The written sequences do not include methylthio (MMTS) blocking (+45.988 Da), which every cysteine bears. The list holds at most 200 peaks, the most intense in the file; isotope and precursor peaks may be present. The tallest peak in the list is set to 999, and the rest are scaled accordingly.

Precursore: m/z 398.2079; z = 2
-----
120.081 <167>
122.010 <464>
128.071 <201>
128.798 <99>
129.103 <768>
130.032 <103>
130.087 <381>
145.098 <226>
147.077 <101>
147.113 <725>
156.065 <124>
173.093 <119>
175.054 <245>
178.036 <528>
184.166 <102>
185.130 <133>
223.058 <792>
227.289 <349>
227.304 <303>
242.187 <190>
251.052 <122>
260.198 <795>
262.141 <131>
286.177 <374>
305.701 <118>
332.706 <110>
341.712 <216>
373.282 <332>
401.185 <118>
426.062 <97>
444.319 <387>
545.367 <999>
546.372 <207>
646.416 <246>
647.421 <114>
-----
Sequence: CTTAILK [99%]
PTMs: only the fixed ones
Elemental formula: C33H62N8O10S2
Calculated monoisotopic mass: 794.4030 Da
Error: -2.2 ppm
Matched intensity: 70%
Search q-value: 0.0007
Residues the ladder does not order: none
Ion assignments:
122.01 → a1
129.10 → y1-H2O
130.09 → y1-NH3
145.10 → int(TA-CO)
147.11 → y1
173.09 → int(TA)
185.13 → int(AI)
223.06 → a2
242.19 → y2-H2O
251.05 → b2
260.20 → y2
286.18 → int(TAI)
373.28 → y3
444.32 → y4
545.37 → y5
546.37 → y5 isotope
646.42 → y6
647.42 → y6 isotope

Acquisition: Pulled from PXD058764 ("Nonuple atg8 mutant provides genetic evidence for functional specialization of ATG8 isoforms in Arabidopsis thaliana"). Sample species: Arabidopsis thaliana. Experimental condition: strain: Col-0; material: seedlings, 7-day-old; extract: streptavidin pull-down of biotinylated proteins, on-bead trypsin digest. The sample was digested using trypsin. MS2 spectra: HCD, acquired on Orbitrap Exploris 480.